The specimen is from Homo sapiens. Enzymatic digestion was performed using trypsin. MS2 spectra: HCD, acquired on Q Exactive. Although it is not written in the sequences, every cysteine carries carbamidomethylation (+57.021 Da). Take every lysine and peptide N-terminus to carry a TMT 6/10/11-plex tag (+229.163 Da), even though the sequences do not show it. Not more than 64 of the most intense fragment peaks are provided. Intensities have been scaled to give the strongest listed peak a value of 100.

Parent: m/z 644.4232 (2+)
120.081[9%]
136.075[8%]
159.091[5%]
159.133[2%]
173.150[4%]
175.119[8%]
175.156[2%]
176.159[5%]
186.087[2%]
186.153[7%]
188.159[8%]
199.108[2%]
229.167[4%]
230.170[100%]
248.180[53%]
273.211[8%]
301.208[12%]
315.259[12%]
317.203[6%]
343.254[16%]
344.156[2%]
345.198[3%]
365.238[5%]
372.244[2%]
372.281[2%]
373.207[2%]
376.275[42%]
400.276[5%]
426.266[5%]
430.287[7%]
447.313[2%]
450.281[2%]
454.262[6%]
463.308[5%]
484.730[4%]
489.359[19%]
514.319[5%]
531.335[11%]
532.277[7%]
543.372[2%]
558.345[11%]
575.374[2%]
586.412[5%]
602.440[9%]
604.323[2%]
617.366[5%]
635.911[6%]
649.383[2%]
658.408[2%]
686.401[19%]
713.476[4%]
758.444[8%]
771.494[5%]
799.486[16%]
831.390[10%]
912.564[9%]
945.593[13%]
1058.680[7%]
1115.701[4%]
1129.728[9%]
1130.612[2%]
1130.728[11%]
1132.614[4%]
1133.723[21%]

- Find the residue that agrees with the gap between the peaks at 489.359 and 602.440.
  Peak-to-peak difference 113.081; matches leucine or isoleucine (L/I), residue mass 113.084.

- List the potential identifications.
  * LSQQILK: high

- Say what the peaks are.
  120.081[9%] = unassigned
136.075[8%] = unassigned
159.091[5%] = unassigned
159.133[2%] = unassigned
173.150[4%] = unassigned
175.119[8%] = unassigned
175.156[2%] = unassigned
176.159[5%] = unassigned
186.087[2%] = unassigned
186.153[7%] = unassigned
188.159[8%] = unassigned
199.108[2%] = unassigned
229.167[4%] = unassigned
230.170[100%] = tag ion
248.180[53%] = unassigned
273.211[8%] = unassigned
301.208[12%] = unassigned
315.259[12%] = a1
317.203[6%] = unassigned
343.254[16%] = b1
344.156[2%] = internal-SQQ
345.198[3%] = unassigned
365.238[5%] = unassigned
372.244[2%] = unassigned
372.281[2%] = unassigned
373.207[2%] = unassigned
376.275[42%] = y1
400.276[5%] = unassigned
426.266[5%] = unassigned
430.287[7%] = b2
447.313[2%] = unassigned
450.281[2%] = unassigned
454.262[6%] = unassigned
463.308[5%] = unassigned
484.730[4%] = unassigned
489.359[19%] = y2
514.319[5%] = unassigned
531.335[11%] = unassigned
532.277[7%] = unassigned
543.372[2%] = unassigned
558.345[11%] = b3
575.374[2%] = unassigned
586.412[5%] = unassigned
602.440[9%] = y3
604.323[2%] = unassigned
617.366[5%] = unassigned
635.911[6%] = prec-NH3++
649.383[2%] = unassigned
658.408[2%] = a4
686.401[19%] = b4
713.476[4%] = y4-NH3
758.444[8%] = unassigned
771.494[5%] = a5
799.486[16%] = b5
831.390[10%] = unassigned
912.564[9%] = b6
945.593[13%] = y6
1058.680[7%] = unassigned
1115.701[4%] = unassigned
1129.728[9%] = unassigned
1130.612[2%] = unassigned
1130.728[11%] = unassigned
1132.614[4%] = unassigned
1133.723[21%] = unassigned

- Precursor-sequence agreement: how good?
  By calculation the m/z is 644.4237, which means an error of -0.7 ppm.

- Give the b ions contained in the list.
  b1, b2, b3, b4, b5 and b6.

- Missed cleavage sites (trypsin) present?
  Zero missed sites.

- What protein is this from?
  Toll-like receptor 5 (TLR5, O60602), residues 832 to 838.